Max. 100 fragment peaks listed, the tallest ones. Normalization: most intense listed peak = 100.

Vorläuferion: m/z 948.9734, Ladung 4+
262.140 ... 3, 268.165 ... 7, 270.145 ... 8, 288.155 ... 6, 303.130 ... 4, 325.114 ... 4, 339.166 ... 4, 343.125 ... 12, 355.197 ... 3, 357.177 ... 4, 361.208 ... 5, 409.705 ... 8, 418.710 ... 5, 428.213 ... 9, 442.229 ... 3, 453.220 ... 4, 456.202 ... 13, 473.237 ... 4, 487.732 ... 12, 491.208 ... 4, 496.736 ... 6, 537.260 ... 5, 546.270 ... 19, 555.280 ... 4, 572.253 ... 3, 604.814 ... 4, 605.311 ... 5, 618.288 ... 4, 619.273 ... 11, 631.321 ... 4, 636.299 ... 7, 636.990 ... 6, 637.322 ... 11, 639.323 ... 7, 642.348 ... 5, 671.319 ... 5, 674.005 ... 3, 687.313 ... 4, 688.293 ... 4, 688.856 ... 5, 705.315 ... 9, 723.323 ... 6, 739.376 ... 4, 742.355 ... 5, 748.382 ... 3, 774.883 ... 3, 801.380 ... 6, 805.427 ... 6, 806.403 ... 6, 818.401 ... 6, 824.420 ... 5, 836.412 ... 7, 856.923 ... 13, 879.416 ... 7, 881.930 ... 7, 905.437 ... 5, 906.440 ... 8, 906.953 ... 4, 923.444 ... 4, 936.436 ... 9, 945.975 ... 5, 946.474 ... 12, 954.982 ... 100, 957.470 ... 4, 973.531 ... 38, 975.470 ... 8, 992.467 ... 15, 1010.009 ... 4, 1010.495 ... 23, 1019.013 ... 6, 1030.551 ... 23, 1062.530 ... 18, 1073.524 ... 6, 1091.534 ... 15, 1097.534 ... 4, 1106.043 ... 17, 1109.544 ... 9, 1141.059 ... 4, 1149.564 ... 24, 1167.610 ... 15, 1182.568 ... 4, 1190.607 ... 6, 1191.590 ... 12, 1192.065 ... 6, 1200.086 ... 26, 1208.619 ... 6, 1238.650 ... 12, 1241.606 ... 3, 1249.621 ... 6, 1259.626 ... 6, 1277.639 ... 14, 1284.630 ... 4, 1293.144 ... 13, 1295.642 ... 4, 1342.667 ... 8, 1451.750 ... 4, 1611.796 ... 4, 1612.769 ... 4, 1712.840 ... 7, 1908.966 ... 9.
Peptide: QSSGLYSLSSVVSVTSSSQPVTC[Carbamidomethyl]NVAH[Carbamidomethyl]PATNTKVDK
Confidence: 0.65
Other candidates: QSSGLYSLSSVVSVTSSSQPVTC[Carbamidomethyl]NVAHPATNTK[Carbamidomethyl]VDK [0.05]
What each peak is (best match): y2 (262.140), int PAT (270.145), int SLS (288.155), b3 (303.130), b4-NH3 (343.125), y3 (361.208), b5-NH3 (456.202), b5 (473.237), int PVTC[Carbamidomethyl]N (572.253), b6-H2O (618.288), b6-NH3 (619.273), b6 (636.299), y17³⁺ (636.990), y17³⁺+i (637.322), int PVTC[Carbamidomethyl]NV (671.319), b7-H2O (705.315), b7 (723.323), y14²⁺ (806.403), b8-H2O (818.401), b8 (836.412), y15²⁺ (856.923), b9-H2O (905.437), b9 (923.444), y17-H2O²⁺ (945.975), y17-NH3²⁺ (946.474), y17²⁺ (954.982), y27³⁺ (957.470), y9 (973.531), b10-H2O (992.467), y18-H2O²⁺ (1010.009), b10 (1010.495), y18²⁺ (1019.013), y19²⁺ (1062.530), b11-H2O (1091.534), y20-NH3²⁺ (1097.534), y20²⁺ (1106.043), b11 (1109.544), y21-NH3²⁺ (1141.059), y21²⁺ (1149.564), y10 (1167.610), b12-H2O (1190.607), b12-NH3 (1191.590), y22²⁺ (1200.086), b12 (1208.619), y11 (1238.650), y23²⁺ (1249.621), b13-H2O (1277.639), y24-NH3²⁺ (1284.630), y24²⁺ (1293.144), b13 (1295.642), y25²⁺ (1342.667), y13 (1451.750), y14 (1611.796), y15 (1712.840), y17 (1908.966)

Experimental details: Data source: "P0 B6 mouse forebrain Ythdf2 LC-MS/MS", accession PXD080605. The sample was sourced from Mus musculus. Recorded for this sample: strain: C57BL/6; material: forebrain; time: postnatal day 0; genotype: Mettl14 conditional knockout (Nestin-Cre); treatment: Ythdf2 antibody pull-down; extract: co-immunoprecipitation, in-gel digest. Peptides were produced with trypsin as the protease. The spectra come from Q Exactive Plus, and fragmentation was by HCD.